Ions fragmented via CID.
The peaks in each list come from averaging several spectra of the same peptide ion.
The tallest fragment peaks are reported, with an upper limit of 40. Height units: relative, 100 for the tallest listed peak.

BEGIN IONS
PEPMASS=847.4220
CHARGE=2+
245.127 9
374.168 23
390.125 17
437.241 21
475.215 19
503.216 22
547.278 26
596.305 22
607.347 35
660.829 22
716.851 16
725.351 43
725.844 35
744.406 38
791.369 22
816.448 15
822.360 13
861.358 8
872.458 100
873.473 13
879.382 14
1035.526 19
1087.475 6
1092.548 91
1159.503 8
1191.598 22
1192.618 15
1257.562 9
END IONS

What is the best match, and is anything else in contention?
1) LMEEVGYGAHAVVYR 0.99

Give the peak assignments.
872.458 → y8
1092.548 → y10
725.351 → y13^2
744.406 → y6
607.347 → y5
725.844 → y13^2 isotope
374.168 → b3
1191.598 → y11
503.216 → b4
596.305 → y11^2
660.829 → y12^2
437.241 → y3
1035.526 → y9
475.215 → a4
390.125 → internal MEE
716.851 → y13-17^2
1192.618 → y11 isotope
879.382 → b8
822.360 → b7
873.473 → y8 isotope
1257.562 → b12
245.127 → b2
861.358 → b8-18
1087.475 → b10